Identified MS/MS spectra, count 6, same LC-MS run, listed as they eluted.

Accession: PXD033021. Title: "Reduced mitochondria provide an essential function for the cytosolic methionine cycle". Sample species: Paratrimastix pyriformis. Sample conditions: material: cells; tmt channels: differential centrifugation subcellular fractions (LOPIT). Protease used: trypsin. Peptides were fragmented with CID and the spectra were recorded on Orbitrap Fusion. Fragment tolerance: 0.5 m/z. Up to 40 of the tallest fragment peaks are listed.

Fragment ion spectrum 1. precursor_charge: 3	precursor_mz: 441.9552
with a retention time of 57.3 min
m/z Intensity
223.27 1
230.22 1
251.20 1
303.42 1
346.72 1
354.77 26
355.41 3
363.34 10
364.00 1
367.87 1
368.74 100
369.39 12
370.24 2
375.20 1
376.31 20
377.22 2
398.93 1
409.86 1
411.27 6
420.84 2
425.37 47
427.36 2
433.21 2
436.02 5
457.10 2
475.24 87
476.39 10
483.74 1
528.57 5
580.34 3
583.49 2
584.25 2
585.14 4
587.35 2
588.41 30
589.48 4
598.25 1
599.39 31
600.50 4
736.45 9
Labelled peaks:
376.31 → y1
588.41 → y3
363.34 → y4^2
599.39 → b4
736.45 → b5
368.74 → b5^2
425.37 → b6^2
475.24 → y2 or b7^2
436.02 → precursor-H2O^3
377.22 → y1 M+1
589.48 → y3 M+1
600.50 → b4 M+1
Candidate peptides:
- [+229.1629]-QVAAHIVK[+229.1629] [99%]
Monoisotopic mass: 1322.8440 Da
Error: -0.2 ppm
Precursor neutral mass: 1322.844 Da
Order not shown by the fragments: Q1-A4

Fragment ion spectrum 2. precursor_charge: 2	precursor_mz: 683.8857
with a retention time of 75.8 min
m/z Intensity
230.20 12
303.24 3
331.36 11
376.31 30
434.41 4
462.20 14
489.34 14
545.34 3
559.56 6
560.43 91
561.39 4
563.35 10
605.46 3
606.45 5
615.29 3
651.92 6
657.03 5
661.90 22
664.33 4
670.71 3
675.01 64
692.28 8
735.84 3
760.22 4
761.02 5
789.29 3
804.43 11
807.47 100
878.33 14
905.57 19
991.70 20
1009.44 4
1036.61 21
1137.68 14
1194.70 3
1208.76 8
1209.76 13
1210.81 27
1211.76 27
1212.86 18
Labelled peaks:
376.31 → y1
489.34 → y2
560.43 → y3
804.43 → y5
905.57 → y6
1036.61 → y7
331.36 → b1
462.20 → b2
563.35 → b3
692.28 → b4
807.47 → b5
878.33 → b6
991.70 → b7
545.34 → b3-H2O
789.29 → b5-H2O
303.24 → a1
434.41 → a2
664.33 → a4
675.01 → precursor-H2O^2
561.39 → y3 M+1
Candidate peptides:
- [+229.1629]-TMTEDALK[+229.1629] [99%]
Monoisotopic mass: 1365.7579 Da
Error: -0.8 ppm
From protein: RNA-binding protein BRN1 (PAPYR_1690, A0ABQ8UYZ0)
Residues: 125-132
Precursor neutral mass: 1365.757 Da
Order not shown by the fragments: none

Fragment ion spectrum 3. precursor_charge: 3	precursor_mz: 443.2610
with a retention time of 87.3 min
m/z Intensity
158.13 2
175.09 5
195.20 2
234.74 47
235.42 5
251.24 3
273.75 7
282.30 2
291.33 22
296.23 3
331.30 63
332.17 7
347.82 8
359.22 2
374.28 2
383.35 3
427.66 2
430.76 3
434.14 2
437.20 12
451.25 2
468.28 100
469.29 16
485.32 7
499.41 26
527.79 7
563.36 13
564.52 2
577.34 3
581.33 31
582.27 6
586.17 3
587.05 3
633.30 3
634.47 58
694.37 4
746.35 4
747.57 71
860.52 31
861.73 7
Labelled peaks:
175.09 → y1
331.30 → y3
468.28 → y4
234.74 → y4^2
581.33 → y5
291.33 → y5^2
694.37 → y6
347.82 → y6^2
383.35 → y7^2
485.32 → y9^2
359.22 → b1
563.36 → b3
634.47 → b4
747.57 → b5
860.52 → b6
430.76 → b6^2
499.41 → b7^2
527.79 → b8^2
577.34 → b9^2
437.20 → precursor-H2O^3
469.29 → y4 M+1
564.52 → b3 M+1
582.27 → y5 M+1
Candidate peptides:
- [+229.1629]-EFGALLHGVR [99%]
Monoisotopic mass: 1326.7611 Da
Error: +0.0 ppm
From protein: UBR-type domain-containing protein (PAPYR_8638, A0ABQ8UDN7)
Residues: 926-935
Precursor neutral mass: 1326.761 Da
Order not shown by the fragments: F2-G3

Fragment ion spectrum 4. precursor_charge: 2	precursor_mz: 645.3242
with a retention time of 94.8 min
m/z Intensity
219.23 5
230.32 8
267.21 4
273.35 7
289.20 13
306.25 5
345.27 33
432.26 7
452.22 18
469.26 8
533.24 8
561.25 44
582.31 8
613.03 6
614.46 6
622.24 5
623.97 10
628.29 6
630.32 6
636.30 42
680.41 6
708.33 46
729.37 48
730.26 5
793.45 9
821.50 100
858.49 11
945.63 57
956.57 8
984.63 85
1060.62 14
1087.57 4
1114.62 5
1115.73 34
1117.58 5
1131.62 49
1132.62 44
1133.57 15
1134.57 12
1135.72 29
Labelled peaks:
306.25 → y2
469.26 → y3
582.31 → y4
729.37 → y5
858.49 → y6
945.63 → y7
345.27 → b1
432.26 → b2
561.25 → b3
708.33 → b4
821.50 → b5
984.63 → b6
1115.73 → b7
289.20 → y2-NH3
452.22 → y3-NH3
533.24 → a3
680.41 → a4
793.45 → a5
956.57 → a6
1087.57 → a7
636.30 → precursor-H2O^2
730.26 → y5 M+1
Candidate peptides:
- [+229.1629]-DSEFLYMR [99%]
Monoisotopic mass: 1288.6325 Da
Error: +1.1 ppm
From protein: Molybdenum cofactor sulfurase (PAPYR_1951, A0ABQ8USH1)
Residues: 183-190
Precursor neutral mass: 1288.634 Da
Order not shown by the fragments: none

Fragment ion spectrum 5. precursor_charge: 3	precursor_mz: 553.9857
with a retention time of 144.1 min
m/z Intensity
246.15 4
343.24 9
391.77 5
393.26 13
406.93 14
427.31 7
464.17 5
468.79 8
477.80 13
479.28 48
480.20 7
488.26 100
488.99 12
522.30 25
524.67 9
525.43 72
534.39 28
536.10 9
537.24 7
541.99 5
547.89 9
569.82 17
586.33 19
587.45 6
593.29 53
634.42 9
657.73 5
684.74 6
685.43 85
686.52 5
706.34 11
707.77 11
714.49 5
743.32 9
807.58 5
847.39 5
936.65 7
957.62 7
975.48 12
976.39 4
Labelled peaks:
246.15 → y2
393.26 → y3
522.30 → y4
593.29 → y5
706.34 → y6
975.48 → y9
488.26 → y9^2
586.33 → b3
685.43 → b4
343.24 → b4^2
391.77 → b5^2
427.31 → b6^2
477.80 → b7^2
534.39 → b8^2
569.82 → b9^2
634.42 → b10^2
707.77 → b11^2
743.32 → b12^2
479.28 → y9-H2O^2
468.79 → b7-H2O^2
525.43 → b8-H2O^2
547.89 → precursor-H2O^3
587.45 → b3 M+1
686.52 → b4 M+1
976.39 → y9 M+1
Candidate peptides:
- [+229.1629]-WVAVPATLAEFAR [99%]
Monoisotopic mass: 1658.9347 Da
Error: +0.3 ppm
From protein: E3 ubiquitin-protein ligase (PAPYR_5673, A0ABQ8UGX6)
Residues: 2074-2086
Precursor neutral mass: 1658.935 Da
Order not shown by the fragments: W1-A3

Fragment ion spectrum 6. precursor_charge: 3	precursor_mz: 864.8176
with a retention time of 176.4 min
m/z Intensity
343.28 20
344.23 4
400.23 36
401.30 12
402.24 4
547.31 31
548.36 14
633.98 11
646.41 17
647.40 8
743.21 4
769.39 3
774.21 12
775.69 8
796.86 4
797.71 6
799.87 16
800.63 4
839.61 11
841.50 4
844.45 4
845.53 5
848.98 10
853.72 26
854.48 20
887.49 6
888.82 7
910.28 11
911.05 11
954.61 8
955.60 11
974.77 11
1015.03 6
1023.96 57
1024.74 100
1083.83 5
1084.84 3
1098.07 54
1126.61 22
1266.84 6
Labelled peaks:
400.23 → y4
547.31 → y5
646.41 → y6
887.49 → y8
839.61 → b6
954.61 → b7
796.86 → b13^2
853.72 → b14^2
910.28 → b15^2
1023.96 → b17^2
844.45 → b14-H2O^2
343.28 → y3 or b1
401.30 → y4 M+1
548.36 → y5 M+1
647.40 → y6 M+1
Candidate peptides:
- [+229.1629]-LPNTLADPDVAQQLLQVFGPAR [90%]
Monoisotopic mass: 2591.4274 Da
Error: +1.4 ppm
From protein: F-box domain-containing protein (PAPYR_2939, A0ABQ8URL0)
Residues: 584-605
Precursor neutral mass: 2591.431 Da
Order not shown by the fragments: L1-A6, P8-Q13, G19-R22